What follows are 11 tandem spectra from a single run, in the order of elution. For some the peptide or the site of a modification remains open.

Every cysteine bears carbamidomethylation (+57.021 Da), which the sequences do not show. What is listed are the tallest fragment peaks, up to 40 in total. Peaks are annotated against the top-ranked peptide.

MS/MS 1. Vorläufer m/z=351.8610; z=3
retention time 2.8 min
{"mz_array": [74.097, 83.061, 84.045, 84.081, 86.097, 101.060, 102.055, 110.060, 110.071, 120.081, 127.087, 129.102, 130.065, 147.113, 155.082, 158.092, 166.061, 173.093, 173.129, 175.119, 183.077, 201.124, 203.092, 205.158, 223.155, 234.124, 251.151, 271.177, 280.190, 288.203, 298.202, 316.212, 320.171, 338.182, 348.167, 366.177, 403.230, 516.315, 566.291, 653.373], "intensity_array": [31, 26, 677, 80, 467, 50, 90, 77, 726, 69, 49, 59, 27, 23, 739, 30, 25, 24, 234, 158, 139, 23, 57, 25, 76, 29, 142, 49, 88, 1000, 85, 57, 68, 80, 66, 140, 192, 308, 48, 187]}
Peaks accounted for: 175.12 = y1 +R | 288.20 = y2 +L | 403.23 = y3 +D | 516.32 = y4 +L | 653.37 = y5 +H | 158.09 = y1-NH3 | 271.18 = y2-NH3 | 183.08 = b2-H2O | 102.06 = a1 | 173.09 = a2 | 173.13 = int(SL-CO) | 201.12 = int(SL) | 223.16 = int(LH-CO) | 251.15 = int(LH) | 320.17 = int(SLH-H2O) | 338.18 = int(SLH) | 366.18 = int(HLD) | 84.05 = E-H2O immonium | 86.10 = L/I immonium | 110.07 = H immonium
Proposed peptide: EASLHLDLR, fairly confident
Modifications: none
Error: -0.3 ppm
Species: Helicobacter pylori
Stretches of unproven order: E1-L4

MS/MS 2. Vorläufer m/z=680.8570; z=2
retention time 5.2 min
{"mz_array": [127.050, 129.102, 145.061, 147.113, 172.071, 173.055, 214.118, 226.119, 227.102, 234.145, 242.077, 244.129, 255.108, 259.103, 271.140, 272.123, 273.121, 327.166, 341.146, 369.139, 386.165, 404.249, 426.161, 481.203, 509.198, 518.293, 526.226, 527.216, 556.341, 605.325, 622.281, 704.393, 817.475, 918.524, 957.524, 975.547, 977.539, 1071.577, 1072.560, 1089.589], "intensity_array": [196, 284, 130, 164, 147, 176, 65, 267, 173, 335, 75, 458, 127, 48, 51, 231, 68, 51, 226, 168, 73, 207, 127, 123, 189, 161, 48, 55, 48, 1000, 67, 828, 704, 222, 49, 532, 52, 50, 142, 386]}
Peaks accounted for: nothing assigned
Proposed peptide: no reliable match

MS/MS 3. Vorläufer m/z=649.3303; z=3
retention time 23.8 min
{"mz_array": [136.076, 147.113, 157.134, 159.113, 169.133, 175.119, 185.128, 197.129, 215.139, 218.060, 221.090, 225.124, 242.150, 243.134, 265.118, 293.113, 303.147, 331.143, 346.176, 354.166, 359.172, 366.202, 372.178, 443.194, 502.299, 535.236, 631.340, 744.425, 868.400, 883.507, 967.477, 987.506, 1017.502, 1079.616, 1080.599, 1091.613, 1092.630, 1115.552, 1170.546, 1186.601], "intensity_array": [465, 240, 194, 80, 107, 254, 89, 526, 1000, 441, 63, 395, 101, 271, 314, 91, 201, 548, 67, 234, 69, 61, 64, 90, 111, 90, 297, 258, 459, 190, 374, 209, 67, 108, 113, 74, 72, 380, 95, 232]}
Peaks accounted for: nothing assigned
Proposed peptide: not identified

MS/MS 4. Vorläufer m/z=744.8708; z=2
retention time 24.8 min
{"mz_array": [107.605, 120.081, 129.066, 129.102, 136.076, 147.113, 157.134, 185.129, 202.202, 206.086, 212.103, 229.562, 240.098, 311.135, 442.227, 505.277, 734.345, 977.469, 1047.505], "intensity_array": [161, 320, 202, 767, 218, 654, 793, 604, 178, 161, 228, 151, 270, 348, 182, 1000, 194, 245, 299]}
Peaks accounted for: 147.11 = y1 +K | 505.28 = y4 +PNF | 734.35 = y6 +ND | 1047.51 = y9 +ALE | 185.13 = b2 +AI | 442.23 = b4 +EQ | 129.10 = y1-H2O | 157.13 = a2 | 212.10 = int(PN) | 120.08 = F immonium
Proposed peptide: AIEQALENDPNFK, fairly confident
Modifications: none
Error: +1.0 ppm
Species: Helicobacter pylori
Stretches of unproven order: A1-I2, E3-Q4, A5-E7, N8-D9, P10-F12

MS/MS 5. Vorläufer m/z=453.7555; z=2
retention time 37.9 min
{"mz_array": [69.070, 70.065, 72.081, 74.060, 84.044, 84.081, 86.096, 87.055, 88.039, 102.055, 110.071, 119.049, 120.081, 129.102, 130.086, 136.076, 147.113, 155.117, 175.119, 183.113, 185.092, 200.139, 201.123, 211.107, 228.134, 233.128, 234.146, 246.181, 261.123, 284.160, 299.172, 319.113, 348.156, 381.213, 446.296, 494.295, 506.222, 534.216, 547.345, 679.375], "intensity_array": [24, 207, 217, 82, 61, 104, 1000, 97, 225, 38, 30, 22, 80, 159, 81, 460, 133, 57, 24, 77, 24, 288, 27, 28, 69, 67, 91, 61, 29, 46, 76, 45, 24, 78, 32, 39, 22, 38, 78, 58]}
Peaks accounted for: 147.11 = y1 +K | 234.15 = y2 +S | 381.21 = y3 +F | 494.30 = y4 +L | 679.38 = y6 +NA | 228.13 = b2 +NL | 129.10 = y1-H2O | 130.09 = y1-NH3 | 211.11 = b2-NH3 | 87.06 = a1 | 200.14 = a2 | 299.17 = int(LNA) | 84.08 = K-NH3 immonium | 86.10 = L/I immonium | 120.08 = F immonium
Proposed peptide: NLNALFSK, fairly confident
Modifications: none
Error: -0.7 ppm
Stretches of unproven order: N1-L2, N3-A4

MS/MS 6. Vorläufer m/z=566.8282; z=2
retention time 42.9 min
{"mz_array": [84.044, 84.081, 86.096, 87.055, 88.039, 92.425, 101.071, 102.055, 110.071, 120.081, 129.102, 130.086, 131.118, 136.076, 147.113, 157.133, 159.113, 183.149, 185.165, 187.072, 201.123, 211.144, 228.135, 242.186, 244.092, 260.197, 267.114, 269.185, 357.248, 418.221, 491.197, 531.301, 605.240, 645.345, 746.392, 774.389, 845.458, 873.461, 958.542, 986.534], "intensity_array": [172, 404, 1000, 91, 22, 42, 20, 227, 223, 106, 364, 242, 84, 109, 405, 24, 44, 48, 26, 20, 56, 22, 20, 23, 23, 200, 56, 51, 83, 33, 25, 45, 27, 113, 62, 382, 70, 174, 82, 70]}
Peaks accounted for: 147.11 = y1 +K | 260.20 = y2 +L | 418.22 = b3 +RFN | 531.30 = b4 +L | 645.35 = b5 +N | 774.39 = b6 +E | 873.46 = b7 +V | 986.53 = b8 +L | 129.10 = y1-H2O | 130.09 = y1-NH3 | 242.19 = y2-H2O | 958.54 = y8-H2O | 746.39 = a6 | 845.46 = a7 | 228.14 = int(NL) | 244.09 = int(NE) | 84.04 = E-H2O immonium | 84.08 = K-NH3 immonium | 86.10 = L/I immonium | 87.06 = N immonium | 102.06 = E immonium | 120.08 = F immonium
Proposed peptide: RFNLNEVLK, fairly confident
Modifications: none
Error: +1.6 ppm
Stretches of unproven order: R1-N3

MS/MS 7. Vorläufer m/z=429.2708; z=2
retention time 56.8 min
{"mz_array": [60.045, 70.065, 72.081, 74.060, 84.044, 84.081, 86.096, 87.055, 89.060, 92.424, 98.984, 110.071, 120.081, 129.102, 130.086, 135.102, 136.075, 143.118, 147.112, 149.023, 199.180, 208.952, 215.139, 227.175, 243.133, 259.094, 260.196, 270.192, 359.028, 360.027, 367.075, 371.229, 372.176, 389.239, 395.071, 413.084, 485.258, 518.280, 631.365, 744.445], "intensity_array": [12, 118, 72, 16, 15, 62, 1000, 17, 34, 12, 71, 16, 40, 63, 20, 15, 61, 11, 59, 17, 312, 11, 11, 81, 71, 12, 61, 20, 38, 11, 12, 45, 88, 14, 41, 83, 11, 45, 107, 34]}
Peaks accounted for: 147.11 = y1 +K | 260.20 = y2 +I | 389.24 = y3 +E | 518.28 = y4 +E | 631.37 = y5 +I | 744.45 = y6 +I | 227.18 = b2 +LI | 129.10 = y1-H2O | 130.09 = y1-NH3 | 371.23 = y3-H2O | 199.18 = a2 | 215.14 = int(IE-CO) | 243.13 = int(IE) | 259.09 = int(EE) | 372.18 = int(IEE) | 485.26 = int(IIEE) | 84.04 = E-H2O immonium | 84.08 = K-NH3 immonium | 86.10 = L/I immonium
Proposed peptide: LIIEEIK, tentative; or LLLEELK, tentative

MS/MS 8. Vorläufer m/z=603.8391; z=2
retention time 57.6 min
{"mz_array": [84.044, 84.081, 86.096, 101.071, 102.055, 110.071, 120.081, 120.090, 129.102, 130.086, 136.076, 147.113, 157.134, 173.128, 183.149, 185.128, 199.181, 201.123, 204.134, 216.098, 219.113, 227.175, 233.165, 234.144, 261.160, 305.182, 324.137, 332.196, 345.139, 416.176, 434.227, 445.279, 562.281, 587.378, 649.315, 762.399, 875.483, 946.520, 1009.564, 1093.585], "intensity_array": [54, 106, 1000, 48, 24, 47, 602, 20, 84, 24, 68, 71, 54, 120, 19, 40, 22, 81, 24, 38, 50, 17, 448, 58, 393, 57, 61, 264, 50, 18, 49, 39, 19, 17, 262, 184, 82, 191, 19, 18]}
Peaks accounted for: 147.11 = y1 +K | 234.14 = y2 +S | 305.18 = y3 +A | 434.23 = y4 +E | 562.28 = y5 +Q | 649.32 = y6 +S | 762.40 = y7 +I | 875.48 = y8 +L | 946.52 = y9 +A | 1093.59 = y10 +F | 261.16 = b2 +IF | 332.20 = b3 +A | 445.28 = b4 +L | 129.10 = y1-H2O | 130.09 = y1-NH3 | 233.17 = a2 | 157.13 = int(AL-CO) | 173.13 = int(IS-CO) | 185.13 = int(AL) | 199.18 = int(LI-CO) | 201.12 = int(IS) | 216.10 = int(SQ) | 219.11 = int(FA) | 227.18 = int(LI) | 345.14 = int(SQE) | 416.18 = int(SQEA) | 84.04 = E-H2O immonium | 84.08 = K-NH3 immonium | 86.10 = L/I immonium | 101.07 = Q immonium | 102.06 = E immonium | 120.08 = F immonium
Proposed peptide: IFALISQEASK, fairly confident; or IFALINTEASK, doubtful
Modifications: none
Error: -1.6 ppm
Species: Helicobacter pylori
Stretches of unproven order: none

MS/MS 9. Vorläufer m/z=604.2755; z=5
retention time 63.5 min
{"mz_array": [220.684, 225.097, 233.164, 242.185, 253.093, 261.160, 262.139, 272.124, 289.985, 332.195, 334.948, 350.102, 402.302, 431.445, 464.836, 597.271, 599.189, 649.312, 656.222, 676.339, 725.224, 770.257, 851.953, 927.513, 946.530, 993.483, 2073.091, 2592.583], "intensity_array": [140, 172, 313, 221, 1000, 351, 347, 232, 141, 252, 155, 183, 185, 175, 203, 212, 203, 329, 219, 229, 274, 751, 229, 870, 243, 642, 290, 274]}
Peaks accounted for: nothing assigned
Proposed peptide: no confident match

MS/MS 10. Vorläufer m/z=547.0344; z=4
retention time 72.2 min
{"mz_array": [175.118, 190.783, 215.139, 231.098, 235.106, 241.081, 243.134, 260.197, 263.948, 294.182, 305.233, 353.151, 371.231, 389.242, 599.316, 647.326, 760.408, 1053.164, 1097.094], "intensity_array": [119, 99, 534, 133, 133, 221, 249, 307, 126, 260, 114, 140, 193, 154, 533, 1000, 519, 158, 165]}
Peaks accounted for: 260.20 = y2 +LK | 389.24 = y3 +E | 647.33 = y5 +EE | 760.41 = y6 +I | 243.13 = b2 +LE | 371.23 = y3-H2O | 215.14 = a2
Proposed peptide: LEYPQRHEVSSVIEEELK, fairly confident
Modifications: none
Error: +1.0 ppm
Stretches of unproven order: L1-E2, Y3-V12, L17-K18

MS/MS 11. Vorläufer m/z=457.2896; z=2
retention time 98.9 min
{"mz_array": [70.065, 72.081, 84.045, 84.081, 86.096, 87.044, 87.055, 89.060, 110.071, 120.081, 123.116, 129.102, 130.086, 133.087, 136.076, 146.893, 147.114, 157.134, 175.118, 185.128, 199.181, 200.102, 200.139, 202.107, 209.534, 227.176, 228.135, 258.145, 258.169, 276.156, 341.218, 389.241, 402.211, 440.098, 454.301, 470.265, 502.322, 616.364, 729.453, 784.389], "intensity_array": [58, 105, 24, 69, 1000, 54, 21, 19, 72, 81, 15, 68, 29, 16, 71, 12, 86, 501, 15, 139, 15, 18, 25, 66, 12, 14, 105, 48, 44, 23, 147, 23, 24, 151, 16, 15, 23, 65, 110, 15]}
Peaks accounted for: 147.11 = y1 +K | 276.16 = y2 +E | 389.24 = y3 +L | 502.32 = y4 +L | 616.36 = y5 +N | 729.45 = y6 +L | 185.13 = b2 +AL | 129.10 = y1-H2O | 130.09 = y1-NH3 | 258.15 = y2-H2O | 157.13 = a2 | 199.18 = int(LL-CO) | 200.14 = int(LN-CO) | 227.18 = int(LL) | 228.14 = int(LN) | 341.22 = int(LLN) | 454.30 = int(LLNL) | 470.27 = int(NLLE) | 84.05 = E-H2O immonium | 84.08 = K-NH3 immonium | 86.10 = L/I immonium | 87.06 = N immonium
Proposed peptide: ALLNLLEK, confident
Modifications: none
Error: +0.3 ppm
Stretches of unproven order: A1-L2

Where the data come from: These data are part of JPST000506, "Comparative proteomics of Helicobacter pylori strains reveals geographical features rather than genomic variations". Sample conditions: organism: Helicobacter pylori. Cleavage enzyme: trypsin.